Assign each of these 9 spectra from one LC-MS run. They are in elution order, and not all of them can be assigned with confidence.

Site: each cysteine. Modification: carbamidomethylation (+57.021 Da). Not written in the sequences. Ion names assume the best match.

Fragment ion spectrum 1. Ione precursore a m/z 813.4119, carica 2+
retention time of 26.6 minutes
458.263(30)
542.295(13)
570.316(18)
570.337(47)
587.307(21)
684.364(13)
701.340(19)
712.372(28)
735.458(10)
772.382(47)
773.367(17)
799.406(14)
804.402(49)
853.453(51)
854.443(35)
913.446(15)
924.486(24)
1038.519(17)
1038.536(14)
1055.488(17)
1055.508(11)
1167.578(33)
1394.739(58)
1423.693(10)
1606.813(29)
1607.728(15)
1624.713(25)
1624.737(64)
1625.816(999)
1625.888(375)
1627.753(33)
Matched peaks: 458.26 = b4, 570.34 = y5, 587.31 = b5, 701.34 = b6, 772.38 = b7, 804.40 = prec-NH3++, 853.45 = y8, 924.49 = y9, 1038.54 = y10, 1055.51 = b10, 1167.58 = y11, 1394.74 = y13
Top hit: TEKVENAPADAPNIR isolated at M+1
Assignment confidence: more likely than not
Measured neutral mass: 1624.809 Da (M+1 peak)

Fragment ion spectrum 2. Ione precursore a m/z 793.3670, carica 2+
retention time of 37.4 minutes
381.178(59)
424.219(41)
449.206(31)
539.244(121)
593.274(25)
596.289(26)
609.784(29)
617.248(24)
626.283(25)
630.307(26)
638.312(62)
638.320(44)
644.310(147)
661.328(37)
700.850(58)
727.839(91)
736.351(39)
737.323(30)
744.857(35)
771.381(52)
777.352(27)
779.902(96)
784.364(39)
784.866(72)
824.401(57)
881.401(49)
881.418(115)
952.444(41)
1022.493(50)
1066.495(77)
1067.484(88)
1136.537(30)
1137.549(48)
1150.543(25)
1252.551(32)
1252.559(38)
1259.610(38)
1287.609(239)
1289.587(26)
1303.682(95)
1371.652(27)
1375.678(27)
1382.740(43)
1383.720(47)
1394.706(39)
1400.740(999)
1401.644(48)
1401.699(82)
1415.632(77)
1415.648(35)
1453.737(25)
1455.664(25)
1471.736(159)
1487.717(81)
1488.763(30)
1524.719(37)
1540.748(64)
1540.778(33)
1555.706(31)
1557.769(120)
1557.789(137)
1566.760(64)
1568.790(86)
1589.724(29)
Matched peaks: 424.22 = y3, 449.21 = b4, 539.24 = y4, 617.25 = b6-NH3, 638.31 = y5, 784.36 = prec-H2O++, 784.87 = prec-NH3++, 824.40 = y6, 881.42 = y7, 952.44 = y8, 1066.50 = y9, 1137.55 = y10, 1252.56 = y11, 1415.63 = y12
Top hit: IGYN[Deamidated]ANAGWVDNYK
Assignment confidence: almost certain
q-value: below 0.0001
Protein's organism: Chryseobacterium nematophagum
Measured neutral mass: 1584.719 Da
Order taken from the database: I1-G2, N12-K14

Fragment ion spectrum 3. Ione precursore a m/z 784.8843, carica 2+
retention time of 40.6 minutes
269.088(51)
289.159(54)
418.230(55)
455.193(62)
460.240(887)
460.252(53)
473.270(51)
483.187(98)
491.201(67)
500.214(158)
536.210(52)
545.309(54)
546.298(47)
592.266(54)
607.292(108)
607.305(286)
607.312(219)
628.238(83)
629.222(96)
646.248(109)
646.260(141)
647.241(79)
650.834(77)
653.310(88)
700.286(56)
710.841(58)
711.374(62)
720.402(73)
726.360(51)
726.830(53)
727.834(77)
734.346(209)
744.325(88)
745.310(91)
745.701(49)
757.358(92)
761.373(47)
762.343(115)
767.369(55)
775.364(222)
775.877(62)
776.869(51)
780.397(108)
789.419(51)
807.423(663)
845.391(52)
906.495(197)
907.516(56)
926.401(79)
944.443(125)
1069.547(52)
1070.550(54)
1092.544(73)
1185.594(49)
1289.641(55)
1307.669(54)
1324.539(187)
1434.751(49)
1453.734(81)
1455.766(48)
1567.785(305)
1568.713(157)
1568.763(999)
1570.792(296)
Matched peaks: 460.24 = y4, 483.19 = b5-NH3, 500.21 = b5, 607.31 = y5, 646.25 = b6-NH3, 720.40 = y6, 726.83 = y13-NH3++, 734.35 = a7, 744.33 = b7-H2O, 745.31 = b7-NH3, 762.34 = b7, 775.88 = prec-H2O++, 789.42 = y7-H2O, 807.42 = y7, 906.50 = y8, 944.44 = b9-H2O, 1069.55 = y9, 1070.55 = y9 M+1, 1568.76 = prec
Top hit: VGN[Deamidated]NNYVSIFPESK
Assignment confidence: about even
Other contenders: VGNN[Deamidated]NYVSIFPESK, less likely; VGNNN[Deamidated]YVSIFPESK, less likely
The fragments leave the site open.
Measured neutral mass: 1567.754 Da

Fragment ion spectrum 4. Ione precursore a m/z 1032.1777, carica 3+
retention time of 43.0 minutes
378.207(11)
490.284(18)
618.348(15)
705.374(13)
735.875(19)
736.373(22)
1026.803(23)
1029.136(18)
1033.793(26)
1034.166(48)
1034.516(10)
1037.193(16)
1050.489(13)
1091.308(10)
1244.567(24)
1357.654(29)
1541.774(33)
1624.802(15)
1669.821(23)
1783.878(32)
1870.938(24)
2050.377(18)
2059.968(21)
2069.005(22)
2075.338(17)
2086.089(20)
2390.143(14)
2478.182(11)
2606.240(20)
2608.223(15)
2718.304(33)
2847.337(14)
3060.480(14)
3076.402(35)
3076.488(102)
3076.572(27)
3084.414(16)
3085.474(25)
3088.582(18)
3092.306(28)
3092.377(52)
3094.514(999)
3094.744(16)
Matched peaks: 490.28 = y4, 618.35 = y5, 705.37 = y6, 735.88 = b13++, 736.37 = b13++ M+1, 1244.57 = b11, 1357.65 = b12, 1541.77 = b14, 1624.80 = y14, 1669.82 = b15, 1783.88 = b16, 1870.94 = b17, 2390.14 = b21, 2718.30 = b24, 2847.34 = b25, 3094.51 = prec
Top hit: HTHKVDGNPEEILAQNSYNELSQLQ[Deamidated]TK
Assignment confidence: more likely than not
Other contenders: HTHKVDGNPEEILAQNSYNELSQ[Deamidated]LQTK, less likely
The fragments leave the site open.
Protein's organism: Chryseobacterium nematophagum
Measured neutral mass: 3093.511 Da

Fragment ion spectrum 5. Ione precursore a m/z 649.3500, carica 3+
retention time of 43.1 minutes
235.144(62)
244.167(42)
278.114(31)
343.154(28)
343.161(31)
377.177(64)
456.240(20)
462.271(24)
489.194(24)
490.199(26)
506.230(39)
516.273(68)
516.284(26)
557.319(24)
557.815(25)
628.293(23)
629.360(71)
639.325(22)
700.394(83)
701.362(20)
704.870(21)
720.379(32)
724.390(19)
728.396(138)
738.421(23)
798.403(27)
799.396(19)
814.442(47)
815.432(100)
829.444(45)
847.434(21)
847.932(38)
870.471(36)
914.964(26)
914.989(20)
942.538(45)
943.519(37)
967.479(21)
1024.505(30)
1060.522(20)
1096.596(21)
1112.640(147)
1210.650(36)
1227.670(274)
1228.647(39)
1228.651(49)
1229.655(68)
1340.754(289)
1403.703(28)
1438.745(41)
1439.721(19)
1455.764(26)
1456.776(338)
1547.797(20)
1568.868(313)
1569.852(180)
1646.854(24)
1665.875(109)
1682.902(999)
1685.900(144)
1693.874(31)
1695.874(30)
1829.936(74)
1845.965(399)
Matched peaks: 235.14 = a2, 244.17 = y2, 278.11 = internal-YN, 343.16 = internal-NLD, 377.18 = b3, 516.27 = y5, 629.36 = y6, 700.39 = y7, 701.36 = b6-NH3, 728.40 = y14++, 814.44 = y8, 914.96 = y17-NH3++, 942.54 = y9, 1112.64 = y11, 1210.65 = y12-NH3, 1227.67 = y12, 1340.75 = y13, 1438.75 = y14-NH3, 1455.76 = y14, 1456.78 = y14 M+1, 1568.87 = y15, 1665.88 = y16-NH3, 1682.90 = y16, 1845.97 = y17
Top hit: VYNLDIN[Deamidated]GLKNALSNAPK isolated at M+1
Assignment confidence: more likely than not
Measured neutral mass: 1945.028 Da (M+1 peak)

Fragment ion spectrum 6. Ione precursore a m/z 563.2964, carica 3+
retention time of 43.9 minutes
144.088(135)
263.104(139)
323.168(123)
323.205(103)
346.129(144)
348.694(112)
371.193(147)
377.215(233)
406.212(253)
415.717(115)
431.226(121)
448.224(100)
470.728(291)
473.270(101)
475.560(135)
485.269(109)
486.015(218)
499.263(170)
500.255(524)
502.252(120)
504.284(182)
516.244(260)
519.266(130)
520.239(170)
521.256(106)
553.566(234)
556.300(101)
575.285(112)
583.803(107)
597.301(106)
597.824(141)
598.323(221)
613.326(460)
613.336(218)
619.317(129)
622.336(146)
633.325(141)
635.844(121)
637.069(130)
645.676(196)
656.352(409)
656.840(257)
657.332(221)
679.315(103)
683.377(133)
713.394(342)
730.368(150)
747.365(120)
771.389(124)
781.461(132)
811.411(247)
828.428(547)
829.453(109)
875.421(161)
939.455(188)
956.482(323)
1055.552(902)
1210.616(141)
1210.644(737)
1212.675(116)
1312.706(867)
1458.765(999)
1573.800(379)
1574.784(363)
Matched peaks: 499.26 = y4, 516.24 = b5-H2O, 519.27 = y9-H2O++, 633.33 = b6, 656.84 = y12++, 713.39 = y6, 771.39 = b14++, 828.43 = y7, 939.46 = y8-NH3, 956.48 = y8, 1055.55 = y9, 1574.78 = y14
Top hit: LDFTGVVQN[Deamidated]TITNHK
Assignment confidence: more likely than not
Other contenders: LDFTGVVQNTITN[Deamidated]HK, less likely
The fragments leave the site open.
Measured neutral mass: 1686.867 Da

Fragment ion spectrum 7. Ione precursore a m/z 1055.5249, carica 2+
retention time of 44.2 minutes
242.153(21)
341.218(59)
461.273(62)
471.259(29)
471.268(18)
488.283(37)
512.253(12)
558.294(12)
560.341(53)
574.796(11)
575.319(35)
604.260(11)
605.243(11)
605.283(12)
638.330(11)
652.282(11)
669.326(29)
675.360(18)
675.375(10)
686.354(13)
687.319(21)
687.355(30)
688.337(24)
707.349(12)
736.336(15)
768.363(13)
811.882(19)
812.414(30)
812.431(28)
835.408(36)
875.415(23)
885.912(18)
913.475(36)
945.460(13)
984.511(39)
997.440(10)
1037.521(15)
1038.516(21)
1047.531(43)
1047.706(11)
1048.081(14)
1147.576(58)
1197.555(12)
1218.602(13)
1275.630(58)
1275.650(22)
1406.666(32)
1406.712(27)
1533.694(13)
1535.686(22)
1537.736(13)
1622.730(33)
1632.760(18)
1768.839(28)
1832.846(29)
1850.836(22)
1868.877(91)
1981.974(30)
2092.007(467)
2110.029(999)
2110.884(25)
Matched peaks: 242.15 = b2, 341.22 = b3, 461.27 = y4, 471.26 = b4-NH3, 488.28 = b4, 558.29 = b5-NH3, 560.34 = y5, 575.32 = b5, 638.33 = y12++, 675.36 = y6, 686.35 = b6-H2O, 768.36 = y14++, 811.88 = y15++, 812.43 = y7, 835.41 = b7, 913.48 = y8, 945.46 = b9-H2O, 984.51 = y9, 1147.58 = y10, 1197.56 = b11, 1218.60 = y11, 1275.63 = y12, 1406.67 = y13, 1533.69 = b14-NH3, 1535.69 = y14, 1622.73 = y15, 1632.76 = b15-NH3, 1832.85 = b17-H2O, 1850.84 = b17, 1868.88 = y17, 1981.97 = y18, 2110.03 = prec
Top hit: QLVFSEMGAYATHN[Deamidated]VSNIK
Assignment confidence: almost certain
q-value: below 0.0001
Protein's organism: Chryseobacterium nematophagum
Measured neutral mass: 2109.035 Da
Order taken from the database: S16-N17, I18-K19

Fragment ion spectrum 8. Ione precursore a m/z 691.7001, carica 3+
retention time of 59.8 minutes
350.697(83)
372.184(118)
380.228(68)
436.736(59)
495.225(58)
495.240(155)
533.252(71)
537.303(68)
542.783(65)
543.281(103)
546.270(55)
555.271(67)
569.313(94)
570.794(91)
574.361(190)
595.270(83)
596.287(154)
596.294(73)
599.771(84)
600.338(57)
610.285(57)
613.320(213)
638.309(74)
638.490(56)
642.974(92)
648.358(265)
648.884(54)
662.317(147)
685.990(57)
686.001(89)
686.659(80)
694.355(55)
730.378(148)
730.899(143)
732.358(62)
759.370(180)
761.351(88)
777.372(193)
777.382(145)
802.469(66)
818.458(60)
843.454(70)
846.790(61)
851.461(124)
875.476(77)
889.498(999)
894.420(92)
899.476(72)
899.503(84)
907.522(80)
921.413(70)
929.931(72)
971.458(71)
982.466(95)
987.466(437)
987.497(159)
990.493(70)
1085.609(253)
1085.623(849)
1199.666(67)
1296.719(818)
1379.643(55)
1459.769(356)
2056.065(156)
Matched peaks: 372.18 = b4, 436.74 = y8-NH3++, 574.36 = y5, 600.34 = y11++, 610.29 = internal-PNPVSD, 759.37 = b7-H2O, 777.38 = b7, 802.47 = y7, 851.46 = y15++, 889.50 = y8, 899.48 = y16-NH3++, 971.46 = b9-NH3, 1085.62 = y10, 1199.67 = y11, 1296.72 = y12, 1459.77 = y13
Top hit: NSGIQ[Deamidated]IYPNPVSDILNVTK
Assignment confidence: more likely than not
Measured neutral mass: 2072.078 Da

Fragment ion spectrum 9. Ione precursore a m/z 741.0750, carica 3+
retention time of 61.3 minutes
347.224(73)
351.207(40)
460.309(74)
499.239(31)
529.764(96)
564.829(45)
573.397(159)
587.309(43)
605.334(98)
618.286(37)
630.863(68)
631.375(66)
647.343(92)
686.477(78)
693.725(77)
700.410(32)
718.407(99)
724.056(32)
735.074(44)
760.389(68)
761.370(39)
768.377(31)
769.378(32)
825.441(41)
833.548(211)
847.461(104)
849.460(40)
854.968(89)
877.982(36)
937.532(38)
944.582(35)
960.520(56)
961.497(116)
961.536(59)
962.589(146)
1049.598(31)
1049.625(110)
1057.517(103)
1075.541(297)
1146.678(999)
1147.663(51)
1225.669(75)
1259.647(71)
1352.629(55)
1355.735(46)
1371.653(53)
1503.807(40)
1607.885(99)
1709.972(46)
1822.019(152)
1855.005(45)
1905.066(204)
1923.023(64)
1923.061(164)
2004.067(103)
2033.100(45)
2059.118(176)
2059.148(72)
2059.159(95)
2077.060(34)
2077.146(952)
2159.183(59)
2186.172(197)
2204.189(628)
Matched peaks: 347.22 = y3, 460.31 = y4, 529.76 = b9-NH3++, 564.83 = y10-H2O++, 573.40 = y5, 587.31 = b5-H2O, 605.33 = b5, 630.86 = y11++, 686.48 = y6, 700.41 = b6-H2O, 718.41 = b6, 735.07 = prec-H2O+++, 768.38 = b13++, 833.55 = y7, 847.46 = b7, 944.58 = y8-H2O, 961.50 = b8, 962.59 = y8, 1049.63 = y9, 1057.52 = b9-H2O, 1075.54 = b9, 1146.68 = y10, 1259.65 = b11, 1371.65 = b12-NH3, 1503.81 = y13, 2004.07 = y17-NH3
Top hit: SIKEFLQ[Deamidated]NNPSEFILLSIK
Assignment confidence: highly likely
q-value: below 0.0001
Measured neutral mass: 2220.203 Da
Order taken from the database: S1-F5, S17-K19

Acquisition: The sample under study is from Chryseobacterium nematophagum. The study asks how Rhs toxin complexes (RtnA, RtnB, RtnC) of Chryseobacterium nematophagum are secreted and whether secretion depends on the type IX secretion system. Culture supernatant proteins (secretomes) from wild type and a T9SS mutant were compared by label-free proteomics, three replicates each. Experimental condition: material: culture supernatant (secreted proteins); genotype: wild type; time: overnight culture; extract: TCA precipitation. Digest: trypsin. Analysis was carried out on timsTOF HT.